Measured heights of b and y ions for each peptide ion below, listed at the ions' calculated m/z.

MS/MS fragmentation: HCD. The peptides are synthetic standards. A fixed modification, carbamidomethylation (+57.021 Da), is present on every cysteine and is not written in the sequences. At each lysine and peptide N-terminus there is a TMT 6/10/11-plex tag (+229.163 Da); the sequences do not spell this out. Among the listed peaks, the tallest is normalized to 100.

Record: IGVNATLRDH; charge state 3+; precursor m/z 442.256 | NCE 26
```text
156.077,32 <y1+>
270.648,10 <y4++>
271.104,6 <y2+>
321.172,37 <y5++>
343.254,7 <b1+>
356.690,32 <y6++>
400.276,79 <b2+>
413.712,28 <y7++>
427.205,23 <y3+>
491.757,3 <y9++>
499.344,100 <b3+>
527.832,9 <b8++>
540.289,73 <y4+>
585.346,55 <b9++>
613.387,89 <b4+>
641.337,76 <y5+>
684.424,29 <b5+>
712.374,32 <y6+>
785.472,5 <b6+>
826.417,8 <y7+>
```

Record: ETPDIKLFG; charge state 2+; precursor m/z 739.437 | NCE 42
```text
223.108,3 <y2+>
359.213,83 <b1+>
460.260,54 <b2+>
571.845,29 <b6++>
628.387,6 <b7++>
672.340,100 <b4+>
693.450,24 <y4+>
701.921,3 <b8++>
785.424,21 <b5+>
806.534,27 <y5+>
921.561,4 <y6+>
1018.613,21 <y7+>
1119.661,6 <y8+>
```

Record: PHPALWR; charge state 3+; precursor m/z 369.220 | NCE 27
```text
175.119,9 <y1+>
232.645,18 <b2++>
281.171,5 <b3++>
316.690,10 <b4++>
321.690,100 <y5++>
327.223,3 <b1+>
361.198,11 <y2+>
373.232,2 <b5++>
464.282,61 <b2+>
474.282,32 <y3+>
545.319,34 <y4+>
642.372,17 <y5+>
```

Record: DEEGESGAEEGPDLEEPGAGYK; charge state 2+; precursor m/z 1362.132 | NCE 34
```text
345.197,15 <b1+>
376.276,22 <y1+>
474.240,11 <b2+>
539.339,11 <y2+>
596.361,24 <y3+>
603.282,17 <b3+>
660.304,5 <b4+>
667.398,8 <y4+>
724.419,4 <y5+>
789.346,20 <b5+>
821.472,100 <y6+>
876.378,12 <b6+>
933.400,11 <b7+>
950.514,22 <y7+>
1004.437,17 <b8+>
1079.557,9 <y8+>
1133.480,17 <b9+>
1192.641,25 <y9+>
1262.522,28 <b10+>
1319.544,10 <b11+>
1404.721,6 <y11+>
1461.742,15 <y12+>
1531.623,20 <b13+>
1590.785,7 <y13+>
1644.707,3 <b14+>
1902.793,8 <b16+>
```

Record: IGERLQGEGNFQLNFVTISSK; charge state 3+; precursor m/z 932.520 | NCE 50
```text
343.213,13 <b4++>
343.254,65 <b1+>
376.276,64 <y1+>
399.755,4 <b5++>
400.276,24 <b2+>
463.308,51 <y2+>
463.785,10 <b6++>
492.295,5 <b7++>
529.318,52 <b3+>
550.340,100 <y3+>
556.817,23 <b8++>
585.327,18 <b9++>
642.349,67 <b10++>
663.424,28 <y4+>
685.419,18 <b4+>
715.883,22 <b11++>
764.472,30 <y5+>
779.912,23 <b12++>
798.503,16 <b5+>
813.956,4 <y12++>
863.540,7 <y6+>
893.476,4 <b14++>
926.562,10 <b6+>
983.584,5 <b7+>
1112.626,15 <b8+>
1169.648,10 <b9+>
1283.691,28 <b10+>
1430.759,5 <b11+>
1558.818,3 <b12+>
```

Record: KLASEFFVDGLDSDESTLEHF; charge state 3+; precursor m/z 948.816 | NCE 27
```text
166.086,2 <y1+>
294.218,2 <b1++>
303.145,54 <y2+>
350.760,3 <b2++>
386.278,4 <b3++>
429.794,4 <b4++>
432.188,14 <y3+>
494.316,23 <b5++>
545.272,7 <y4+>
567.850,47 <b6++>
587.428,3 <b1+>
641.384,81 <b7++>
646.320,4 <y5+>
690.918,73 <b8++>
733.352,8 <y6+>
748.432,100 <b9++>
776.942,48 <b10++>
782.344,2 <y14++>
833.484,33 <b11++>
862.394,9 <y7+>
890.998,46 <b12++>
934.514,15 <b13++>
977.421,3 <y8+>
987.624,4 <b5+>
992.027,21 <b14++>
1056.549,14 <b15++>
1064.453,16 <y9+>
1100.065,6 <b16++>
1134.692,5 <b6+>
1150.589,9 <b17++>
1179.480,20 <y10+>
1207.131,8 <b18++>
1271.652,28 <b19++>
1281.761,5 <b7+>
1292.564,3 <y11+>
1349.586,21 <y12+>
1380.829,4 <b8+>
1464.613,17 <y13+>
1495.856,3 <b9+>
1563.681,4 <y14+>
```

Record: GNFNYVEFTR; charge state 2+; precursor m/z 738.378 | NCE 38
```text
175.119,76 <y1+>
276.167,12 <y2+>
287.192,22 <b1+>
401.235,33 <b2+>
423.235,56 <y3+>
548.303,26 <b3+>
552.278,12 <y4+>
651.346,9 <y5+>
662.346,100 <b4+>
814.409,16 <y6+>
825.409,84 <b5+>
924.478,34 <b6+>
928.452,14 <y7+>
1053.520,47 <b7+>
1075.521,11 <y8+>
1189.564,9 <y9+>
1200.589,8 <b8+>
```

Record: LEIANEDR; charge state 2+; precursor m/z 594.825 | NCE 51
```text
175.119,94 <y1+>
290.146,28 <y2+>
343.254,37 <b1+>
419.188,3 <y3+>
472.297,100 <b2+>
533.231,2 <y4+>
585.381,27 <b3+>
604.269,5 <y5+>
656.418,12 <b4+>
717.353,5 <y6+>
770.461,3 <b5+>
846.395,2 <y7+>
```

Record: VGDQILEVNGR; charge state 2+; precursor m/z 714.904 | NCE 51
```text
175.119,33 <y1+>
232.140,12 <y2+>
329.239,19 <b1+>
346.183,7 <y3+>
386.260,11 <b2+>
445.252,11 <y4+>
501.287,100 <b3+>
574.294,3 <y5+>
629.346,56 <b4+>
687.378,2 <y6+>
742.430,12 <b5+>
855.514,2 <b6+>
928.521,1 <y8+>
```

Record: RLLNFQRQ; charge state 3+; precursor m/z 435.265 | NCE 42
```text
147.076,27 <y1+>
193.639,82 <b1++>
250.181,13 <b2++>
303.178,49 <y2+>
306.723,17 <b3++>
363.745,100 <b4++>
386.271,16 <b1+>
431.236,38 <y3+>
437.279,32 <b5++>
499.355,7 <b2+>
501.308,48 <b6++>
578.305,42 <y4+>
612.439,7 <b3+>
692.347,29 <y5+>
726.482,25 <b4+>
805.432,13 <y6+>
873.551,10 <b5+>
918.516,8 <y7+>
```

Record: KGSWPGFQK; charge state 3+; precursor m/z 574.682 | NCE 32
```text
294.218,4 <b1++>
322.728,4 <b2++>
326.205,4 <y3++>
366.244,34 <b3++>
376.276,25 <y1+>
403.242,60 <y5++>
459.284,100 <b4++>
496.282,7 <y6++>
504.334,24 <y2+>
507.810,4 <b5++>
536.321,22 <b6++>
609.855,18 <b7++>
651.403,13 <y3+>
673.885,12 <b8++>
708.424,28 <y4+>
731.482,10 <b3+>
805.477,63 <y5+>
917.561,21 <b4+>
991.556,5 <y6+>
1135.610,3 <y8+>
```

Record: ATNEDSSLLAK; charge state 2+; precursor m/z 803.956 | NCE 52
```text
301.207,100 <b1+>
376.276,38 <y1+>
402.255,41 <b2+>
447.313,25 <y2+>
516.298,28 <b3+>
560.397,9 <y3+>
645.341,22 <b4+>
760.367,61 <b5+>
760.513,7 <y5+>
847.399,12 <b6+>
934.432,11 <b7+>
```